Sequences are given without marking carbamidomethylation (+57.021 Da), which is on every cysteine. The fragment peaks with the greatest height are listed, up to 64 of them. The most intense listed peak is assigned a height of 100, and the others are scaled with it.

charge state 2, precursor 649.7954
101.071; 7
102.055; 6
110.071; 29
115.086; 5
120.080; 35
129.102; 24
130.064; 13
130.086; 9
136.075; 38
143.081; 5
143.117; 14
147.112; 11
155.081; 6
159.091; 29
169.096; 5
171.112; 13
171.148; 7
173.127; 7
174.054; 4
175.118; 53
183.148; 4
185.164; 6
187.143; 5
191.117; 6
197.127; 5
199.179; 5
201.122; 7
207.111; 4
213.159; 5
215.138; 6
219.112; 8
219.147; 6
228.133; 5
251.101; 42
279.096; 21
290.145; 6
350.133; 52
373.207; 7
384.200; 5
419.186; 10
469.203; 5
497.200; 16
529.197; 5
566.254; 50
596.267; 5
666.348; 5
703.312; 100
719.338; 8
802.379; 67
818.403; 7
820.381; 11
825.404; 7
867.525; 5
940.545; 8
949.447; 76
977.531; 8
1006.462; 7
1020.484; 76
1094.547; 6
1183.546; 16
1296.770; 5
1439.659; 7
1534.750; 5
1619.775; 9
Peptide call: DYAFVHFEDR (prob. 99%)
Modified residues: none; Elemental formula: C60H79N15O18; Calculated monoisotopic mass: 1297.5728 Da; Intensity explained: 69%; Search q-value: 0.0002; Species: Homo sapiens
Peak assignments: 102.055 -> Imm-E, 110.071 -> Imm-H, 120.080 -> Imm-F, 136.075 -> Imm-Y, 175.118 -> y1, 191.117 -> int(AF-CO), 219.112 -> int(AF), 251.101 -> a2, 279.096 -> b2, 290.145 -> y2, 350.133 -> b3, 384.200 -> int(FVH), 419.186 -> y3, 469.203 -> a4, 497.200 -> b4, 529.197 -> int(HFED), 566.254 -> y4, 596.267 -> b5, 703.312 -> y5, 802.379 -> y6, 949.447 -> y7, 1020.484 -> y8, 1183.546 -> y9

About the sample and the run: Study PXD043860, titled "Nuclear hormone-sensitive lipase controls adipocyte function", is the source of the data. Organism(s): Homo sapiens. Digest: trypsin. Measurements were performed with Q Exactive as the instrument. Peaks come from MaxQuant's processed lists, in which most multiply charged fragments are given as 1+.